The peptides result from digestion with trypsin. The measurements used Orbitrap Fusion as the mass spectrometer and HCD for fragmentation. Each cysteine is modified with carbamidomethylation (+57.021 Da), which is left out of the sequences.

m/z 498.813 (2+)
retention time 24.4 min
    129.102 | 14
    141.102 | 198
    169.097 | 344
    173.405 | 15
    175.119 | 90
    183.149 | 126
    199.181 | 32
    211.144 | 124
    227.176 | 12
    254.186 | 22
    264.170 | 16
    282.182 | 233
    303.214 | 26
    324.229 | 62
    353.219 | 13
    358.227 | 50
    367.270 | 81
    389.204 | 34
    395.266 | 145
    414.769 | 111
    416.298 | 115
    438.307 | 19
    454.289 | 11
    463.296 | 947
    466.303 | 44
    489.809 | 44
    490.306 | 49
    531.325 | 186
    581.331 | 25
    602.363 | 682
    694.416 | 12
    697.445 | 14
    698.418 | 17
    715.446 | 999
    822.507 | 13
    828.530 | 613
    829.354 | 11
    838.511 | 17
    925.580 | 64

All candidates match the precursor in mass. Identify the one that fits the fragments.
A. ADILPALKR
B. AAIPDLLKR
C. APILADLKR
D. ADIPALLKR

Best fit: C
A count of matched b and y ions gives 8 for A, 9 for B, 18 for C and 8 for D.

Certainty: very strong, 99%
Explained peaks: a2 at 141.102; b2 at 169.097; y1 at 175.119; int. PI-CO at 183.149; int. IL-CO at 199.181; int. PI at 211.144; int. IL at 227.176; a3 at 254.186; b3-H2O at 264.170; b3 at 282.182; y2 at 303.214; int. PIL at 324.229; y6^2 at 358.227; a4 at 367.270; b4 at 395.266; y7^2 at 414.769; y3 at 416.298; a5 at 438.307; y8-H2O^2 at 454.289; y8^2 at 463.296; b5 at 466.303; precursor-H2O^2 at 489.809; precursor-H2O^2 13C at 490.306; y4 at 531.325; b6 at 581.331; y5 at 602.363; b7 at 694.416; y6-NH3 at 698.418; y6 at 715.446; b8 at 822.507; y7 at 828.530; y8 at 925.580